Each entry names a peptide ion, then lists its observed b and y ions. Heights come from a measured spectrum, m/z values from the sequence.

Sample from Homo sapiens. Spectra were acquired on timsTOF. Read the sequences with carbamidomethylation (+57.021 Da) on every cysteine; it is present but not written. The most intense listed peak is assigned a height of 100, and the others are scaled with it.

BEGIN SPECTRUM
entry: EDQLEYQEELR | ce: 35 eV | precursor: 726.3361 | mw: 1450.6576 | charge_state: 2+
# mz  relative abundance  Ion
373.135  100.0  b_3
486.219  44.6  b_4
546.288  40.8  y_4
615.262  78.5  b_5
674.347  46.9  y_5
837.410  57.7  y_6
966.453  51.6  y_7
1079.537  35.4  y_8
END SPECTRUM

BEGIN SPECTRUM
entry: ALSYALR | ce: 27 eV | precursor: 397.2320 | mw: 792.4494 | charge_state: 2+
# mz  relative abundance  Ion
272.160  15.8  b_3
288.203  100.0  y_2
359.240  14.9  y_3
506.261  49.4  b_5
522.303  5.5  y_4
619.345  20.8  b_6
END SPECTRUM

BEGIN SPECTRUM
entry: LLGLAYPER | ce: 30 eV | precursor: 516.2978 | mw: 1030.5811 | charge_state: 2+
# mz  relative abundance  Ion
284.197  87.0  b_3
401.214  55.7  y_3
468.318  100.0  b_5
635.315  41.7  y_5
748.399  32.2  y_6
805.420  32.2  y_7
918.504  73.0  y_8
END SPECTRUM

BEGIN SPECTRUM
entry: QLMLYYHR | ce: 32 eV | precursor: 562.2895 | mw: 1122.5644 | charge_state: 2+
# mz  relative abundance  Ion
242.150  17.9  b_2
312.178  48.4  y_2
373.190  21.5  b_3
475.241  100.0  y_3
486.274  16.1  b_4
638.305  42.7  y_4
751.389  35.8  y_5
812.401  36.5  b_6
882.429  74.9  y_6
949.460  60.2  b_7
995.513  30.1  y_7
END SPECTRUM

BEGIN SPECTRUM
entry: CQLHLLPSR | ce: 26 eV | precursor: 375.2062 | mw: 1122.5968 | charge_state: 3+
# mz  relative abundance  Ion
262.151  32.3  y_2
289.096  54.6  b_2
359.204  100.0  y_3
361.719  58.4  y_6++
383.207  32.9  b_6++
402.181  44.1  b_3
472.288  31.1  y_4
539.240  39.1  b_4
585.372  31.7  y_5
652.324  64.0  b_5
722.431  42.8  y_6
END SPECTRUM

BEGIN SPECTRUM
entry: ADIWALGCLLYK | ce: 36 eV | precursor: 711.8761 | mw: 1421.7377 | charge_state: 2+
# mz  relative abundance  Ion
300.155  13.2  b_3
310.176  20.1  y_2
423.260  16.2  y_3
486.235  41.8  b_4
536.344  9.6  y_4
557.272  9.2  b_5
670.356  12.1  b_6
696.375  5.5  y_5
727.377  4.9  b_7
753.396  100.0  y_6
866.480  49.8  y_7
887.408  4.3  b_8
937.518  28.7  y_8
1000.492  3.8  b_9
1113.576  4.1  b_10
1123.597  32.3  y_9
1236.681  7.0  y_10
1276.639  9.8  b_11
END SPECTRUM

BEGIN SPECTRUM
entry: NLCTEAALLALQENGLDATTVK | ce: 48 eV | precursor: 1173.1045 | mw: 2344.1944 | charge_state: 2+
# mz  relative abundance  Ion
388.165  96.7  b_3
489.213  63.7  b_4
519.314  52.7  y_5
618.255  71.4  b_5
634.341  72.5  y_6
689.292  57.1  b_6
760.329  56.1  b_7
804.446  48.3  y_8
873.413  100.0  b_8
918.489  81.3  y_9
986.498  28.6  b_9
1047.532  43.9  y_10
1057.535  86.8  b_10
1170.619  61.5  b_11
1175.590  78.0  y_11
1288.674  79.1  y_12
1359.711  68.1  y_13
1585.880  38.5  y_15
END SPECTRUM

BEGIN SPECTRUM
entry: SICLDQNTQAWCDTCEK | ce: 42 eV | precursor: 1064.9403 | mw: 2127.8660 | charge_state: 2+
# mz  relative abundance  Ion
361.154  91.6  b_3
436.186  40.3  y_3
537.234  100.0  y_4
652.261  31.1  y_5
812.291  37.0  y_6
932.414  68.1  b_8
998.371  61.3  y_7
1131.510  50.4  b_10
1197.466  41.2  y_9
1412.557  35.3  y_11
1655.642  88.2  y_13
END SPECTRUM

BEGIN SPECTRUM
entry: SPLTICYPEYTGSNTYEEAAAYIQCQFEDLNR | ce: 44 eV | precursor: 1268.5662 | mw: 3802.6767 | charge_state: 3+
# mz  relative abundance  Ion
517.273  100.0  y_4
793.384  36.2  y_6
921.442  48.5  y_7
1061.497  20.0  b_9
1081.473  55.4  y_8
1209.532  23.1  y_9
1224.561  30.0  b_10
END SPECTRUM

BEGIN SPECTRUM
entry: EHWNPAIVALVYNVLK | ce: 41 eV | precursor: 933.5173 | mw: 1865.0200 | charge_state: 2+
# mz  relative abundance  Ion
260.197  65.1  y_2
267.109  81.1  b_2
453.188  53.0  b_3
473.308  43.2  y_4
567.231  100.0  b_4
636.372  65.1  y_5
735.321  87.1  b_6
735.440  43.9  y_6
848.405  28.0  b_7
919.561  25.8  y_8
947.473  58.3  b_8
1018.510  61.4  b_9
1018.630  64.4  y_9
1131.595  66.7  b_10
1131.714  31.1  y_10
1202.751  33.3  y_11
1230.663  64.4  b_11
1299.803  81.1  y_12
1413.846  31.8  y_13
END SPECTRUM

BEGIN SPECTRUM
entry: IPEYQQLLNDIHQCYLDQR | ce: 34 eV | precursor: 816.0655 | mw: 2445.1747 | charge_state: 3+
# mz  relative abundance  Ion
303.178  100.0  y_2
340.187  49.2  b_3
503.250  65.4  b_4
531.289  60.0  y_4
616.796  51.6  y_9++
631.309  32.3  b_5
759.367  40.0  b_6
787.873  70.8  y_12++
796.907  53.1  b_13++
844.415  59.2  y_13++
872.451  34.6  b_7
982.441  26.1  y_7
1054.005  38.5  y_16++
1072.510  60.8  b_17++
1099.578  49.2  b_9
1167.053  56.9  y_18++
1214.605  51.6  b_10
1574.738  28.5  y_12
END SPECTRUM

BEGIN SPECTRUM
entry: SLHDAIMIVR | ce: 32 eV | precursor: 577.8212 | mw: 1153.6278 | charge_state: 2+
# mz  relative abundance  Ion
274.187  6.5  y_2
338.182  34.9  b_3
387.271  11.3  y_3
453.209  11.0  b_4
518.312  22.8  y_4
524.246  14.2  b_5
631.396  24.9  y_5
637.330  11.0  b_6
702.433  48.2  y_6
768.371  1.4  b_7
817.460  100.0  y_7
881.455  2.1  b_8
954.519  10.7  y_8
980.523  8.6  b_9
1067.603  5.5  y_9
END SPECTRUM